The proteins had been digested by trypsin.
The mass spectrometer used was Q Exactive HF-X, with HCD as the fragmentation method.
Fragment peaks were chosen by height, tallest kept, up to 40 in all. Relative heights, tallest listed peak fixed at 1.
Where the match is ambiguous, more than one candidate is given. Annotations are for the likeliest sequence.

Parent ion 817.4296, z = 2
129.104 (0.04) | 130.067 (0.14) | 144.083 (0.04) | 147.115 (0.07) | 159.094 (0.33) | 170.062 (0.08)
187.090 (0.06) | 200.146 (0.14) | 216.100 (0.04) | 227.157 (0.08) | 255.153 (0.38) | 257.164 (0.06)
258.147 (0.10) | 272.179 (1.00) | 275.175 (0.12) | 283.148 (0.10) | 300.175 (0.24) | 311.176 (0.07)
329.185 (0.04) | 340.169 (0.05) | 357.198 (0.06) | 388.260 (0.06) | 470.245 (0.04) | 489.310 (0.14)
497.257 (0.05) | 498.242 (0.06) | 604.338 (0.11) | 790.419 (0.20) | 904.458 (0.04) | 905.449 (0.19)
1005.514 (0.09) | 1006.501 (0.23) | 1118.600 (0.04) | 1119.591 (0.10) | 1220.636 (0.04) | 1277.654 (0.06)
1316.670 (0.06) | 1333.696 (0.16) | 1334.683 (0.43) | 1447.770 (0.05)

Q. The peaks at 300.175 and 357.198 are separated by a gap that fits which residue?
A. A gap of 57.023 fits glycine (G), residue mass 57.021.

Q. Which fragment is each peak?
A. 147.115 (y1 +K) | 275.175 (y2 +Q) | 388.260 (y3 +I) | 489.310 (y4 +T) | 604.338 (y5 +D) | 790.419 (y6 +W) | 905.449 (y7 +N(deam)) | 1006.501 (y8 +T) | 1119.591 (y9 +L) | 1220.636 (y10 +T) | 1277.654 (y11 +G) | 1334.683 (y12 +G) | 1447.770 (y13 +L) | 300.175 (b2 +WL) | 357.198 (b3 +G) | 129.104 (y1-H2O) | 257.164 (y2-H2O) | 258.147 (y2-NH3) | 1316.670 (y12-H2O) | 497.257 (b5-H2O) | 272.179 (a2) | 216.100 (internal GGT) | 329.185 (internal LGGT) | 159.094 (Imm-W)

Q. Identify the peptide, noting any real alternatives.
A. WLGGTLTN(deam)WDTIQK (prob. 99%)